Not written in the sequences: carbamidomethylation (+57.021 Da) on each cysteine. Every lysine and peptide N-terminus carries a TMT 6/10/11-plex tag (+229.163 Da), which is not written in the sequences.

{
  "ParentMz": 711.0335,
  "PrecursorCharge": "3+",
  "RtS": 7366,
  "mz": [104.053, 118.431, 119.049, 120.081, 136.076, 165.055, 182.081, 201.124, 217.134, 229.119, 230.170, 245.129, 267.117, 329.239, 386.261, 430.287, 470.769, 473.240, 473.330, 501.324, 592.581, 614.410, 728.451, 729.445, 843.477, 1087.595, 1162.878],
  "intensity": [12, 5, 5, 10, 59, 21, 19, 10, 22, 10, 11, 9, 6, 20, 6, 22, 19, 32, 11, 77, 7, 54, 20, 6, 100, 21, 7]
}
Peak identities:
y1	182.081
b1	329.239
b2	430.287
b3	501.324
b4	614.410
b5	728.451
b6	843.477
b8	1087.595
a3	473.330
internal ID-CO	201.124
internal PF-CO	217.134
internal ID	229.119
internal PF	245.129
internal DPFI	473.240
Imm-M	104.053
Imm-F	120.081
Imm-Y	136.076
whole tag	230.170
First choice: VTAINDPFIDLQYMVY (prob. 99%)
Chemical formula: C97[13C]4H152N19[15N]O28S
Precursor mass error: -5.8 ppm
Share of listed intensity explained: 86%
Cleavages seen: 8 of 15
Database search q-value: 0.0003
Observed mass: 2130.079 Da

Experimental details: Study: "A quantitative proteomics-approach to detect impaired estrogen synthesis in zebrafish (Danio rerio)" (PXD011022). The sample was taken from Danio rerio. Proteolytic enzyme: trypsin. MS/MS acquired on Q Exactive.